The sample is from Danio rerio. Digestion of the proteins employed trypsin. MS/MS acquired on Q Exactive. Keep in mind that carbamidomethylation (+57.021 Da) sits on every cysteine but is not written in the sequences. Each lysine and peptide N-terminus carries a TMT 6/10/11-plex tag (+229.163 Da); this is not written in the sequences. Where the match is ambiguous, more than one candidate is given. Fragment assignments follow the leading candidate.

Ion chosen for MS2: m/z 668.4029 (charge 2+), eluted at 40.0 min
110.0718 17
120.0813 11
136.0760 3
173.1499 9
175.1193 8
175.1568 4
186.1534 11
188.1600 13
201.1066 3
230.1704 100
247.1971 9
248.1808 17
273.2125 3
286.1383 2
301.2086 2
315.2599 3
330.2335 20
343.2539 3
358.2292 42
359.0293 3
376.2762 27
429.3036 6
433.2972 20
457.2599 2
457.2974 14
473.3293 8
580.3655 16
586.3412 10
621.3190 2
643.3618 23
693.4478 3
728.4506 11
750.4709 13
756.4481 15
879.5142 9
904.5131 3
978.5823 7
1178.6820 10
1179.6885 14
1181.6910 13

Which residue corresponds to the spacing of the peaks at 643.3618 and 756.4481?
Here the gap is 113.0863, a match for leucine or isoleucine (L/I) with its residue mass of 113.0841.

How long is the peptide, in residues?
The peptide is 8 residues long.

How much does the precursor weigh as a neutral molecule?
The value is 1334.791 Da, the product of (m/z − 1.00728) and 2.

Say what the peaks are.
376.2762 → y1 +K
433.2972 → y2 +G
580.3655 → y3 +F
693.4478 → y4 +I
750.4709 → y5 +G
879.5142 → y6 +E
978.5823 → y7 +V
358.2292 → b1 +Q
457.2974 → b2 +V
586.3412 → b3 +E
643.3618 → b4 +G
756.4481 → b5 +I
330.2335 → a1
429.3036 → a2
728.4506 → a5
286.1383 → int VEG
120.0813 → F immonium
230.1704 → whole tag

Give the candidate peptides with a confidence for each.
QVEGIFGK - 99%

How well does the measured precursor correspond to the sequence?
m/z (calc) = 668.4055; error = -3.8 ppm.

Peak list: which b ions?
b1, b2, b3, b4 and b5.

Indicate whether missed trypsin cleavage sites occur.
There are none.

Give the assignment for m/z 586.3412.
The ion b3 accounts for m/z 586.3412: the first 3 residues (QVE), charge 1+.